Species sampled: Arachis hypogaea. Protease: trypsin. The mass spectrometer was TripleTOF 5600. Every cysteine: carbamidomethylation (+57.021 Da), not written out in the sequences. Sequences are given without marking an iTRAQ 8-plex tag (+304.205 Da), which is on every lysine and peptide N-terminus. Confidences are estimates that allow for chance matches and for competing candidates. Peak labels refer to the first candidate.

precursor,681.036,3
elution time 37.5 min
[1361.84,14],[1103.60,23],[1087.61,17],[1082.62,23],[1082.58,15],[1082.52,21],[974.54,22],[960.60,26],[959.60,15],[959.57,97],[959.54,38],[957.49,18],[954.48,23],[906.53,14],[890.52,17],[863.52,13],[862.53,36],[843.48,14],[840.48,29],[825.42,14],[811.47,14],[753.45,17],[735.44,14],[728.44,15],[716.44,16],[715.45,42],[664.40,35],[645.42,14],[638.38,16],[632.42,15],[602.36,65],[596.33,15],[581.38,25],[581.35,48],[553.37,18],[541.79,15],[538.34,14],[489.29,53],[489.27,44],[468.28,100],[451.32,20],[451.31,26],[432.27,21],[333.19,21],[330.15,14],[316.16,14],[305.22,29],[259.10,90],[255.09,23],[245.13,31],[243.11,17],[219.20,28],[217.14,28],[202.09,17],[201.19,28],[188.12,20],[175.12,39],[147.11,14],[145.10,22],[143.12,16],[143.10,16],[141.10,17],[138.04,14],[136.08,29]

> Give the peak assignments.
[(333.19, "y_3 +TGR"), (489.27, "y_5 +GV"), (602.36, "y_6 +L"), (715.45, "y_7 +L"), (862.53, "y_8 +F"), (959.57, "y_9 +P"), (1087.61, "y_10 +Q"), (468.28, "b_1 +Y"), (581.35, "b_2 +L"), (753.45, "b_4 +TA"), (840.48, "b_5 +S"), (1082.58, "b_7 +NQ"), (316.16, "y_3-NH3"), (664.40, "b_3-H2O"), (735.44, "b_4-H2O"), (553.37, "a_2")]

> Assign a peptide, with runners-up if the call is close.
YLTASNQPFLLGVTGR (prob. 99%)

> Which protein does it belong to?
Uncharacterized protein (Ahy_B03g062656, A0A444ZUV5), residues 63 to 78 (other genes whose proteins hold it: 1).

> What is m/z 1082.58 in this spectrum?
At m/z 1082.58: b_7, corresponding to the first 7 residues (YLTASNQ), charge 1+.

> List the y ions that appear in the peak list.
y3, y5, y6, y7, y8, y9 and y10.